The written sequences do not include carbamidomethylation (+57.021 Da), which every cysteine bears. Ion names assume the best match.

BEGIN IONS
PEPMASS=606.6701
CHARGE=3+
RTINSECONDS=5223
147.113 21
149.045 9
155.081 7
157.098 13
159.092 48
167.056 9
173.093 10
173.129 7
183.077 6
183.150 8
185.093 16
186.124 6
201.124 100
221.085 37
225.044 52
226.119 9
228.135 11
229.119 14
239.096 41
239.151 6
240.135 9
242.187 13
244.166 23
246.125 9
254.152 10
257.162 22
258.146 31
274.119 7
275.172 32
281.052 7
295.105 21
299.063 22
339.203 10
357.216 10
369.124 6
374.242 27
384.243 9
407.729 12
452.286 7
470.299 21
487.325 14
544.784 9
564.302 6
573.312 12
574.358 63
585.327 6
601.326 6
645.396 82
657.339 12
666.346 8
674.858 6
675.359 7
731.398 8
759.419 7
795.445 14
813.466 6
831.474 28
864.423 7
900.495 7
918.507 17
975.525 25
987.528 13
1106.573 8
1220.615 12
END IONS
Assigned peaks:
147.113 y_1
159.092 imm. W
201.124 a_2
228.135 internal VQ
229.119 b_2
242.187 internal LK
244.166 y_4++
246.125 internal SW-CO
257.162 y_2-H2O
258.146 y_2-NH3
274.119 internal SW
275.172 y_2
339.203 b_3-H2O
357.216 b_3
374.242 y_3
407.729 y_7-NH3++
452.286 b_4-H2O
470.299 b_4
487.325 y_4
544.784 y_10-H2O++
574.358 y_5
645.396 y_6
657.339 b_12-H2O++
666.346 b_12++
674.858 y_12++
675.359 y_12++ iso1
731.398 y_13++
795.445 y_14++
813.466 y_7-H2O
831.474 y_7
900.495 b_8
918.507 y_8
975.525 y_9
987.528 b_9
1106.573 y_10
1220.615 y_11
Interpretation: DLKIKNMGSWASLVQK
Confidence in the match: very strong
Next best: none
Modifications: none
Elemental formula: C81H136N22O23S
Precursor error: +0.8 ppm
Matched intensity: 67%
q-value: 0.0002
Protein's organism: Homo sapiens

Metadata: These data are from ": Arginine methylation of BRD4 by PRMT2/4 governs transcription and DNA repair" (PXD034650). The sample was prepared from Homo sapiens. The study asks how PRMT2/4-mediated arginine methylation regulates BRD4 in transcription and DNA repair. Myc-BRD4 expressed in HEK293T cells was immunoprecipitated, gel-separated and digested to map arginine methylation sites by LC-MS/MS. Sample details: strain: HEK293T; material: Myc-BRD4 immunoprecipitate gel band; genotype: overexpression of Myc-BRD4. The protease here was trypsin. The measurements used Orbitrap Fusion Lumos as the mass spectrometer and HCD for fragmentation.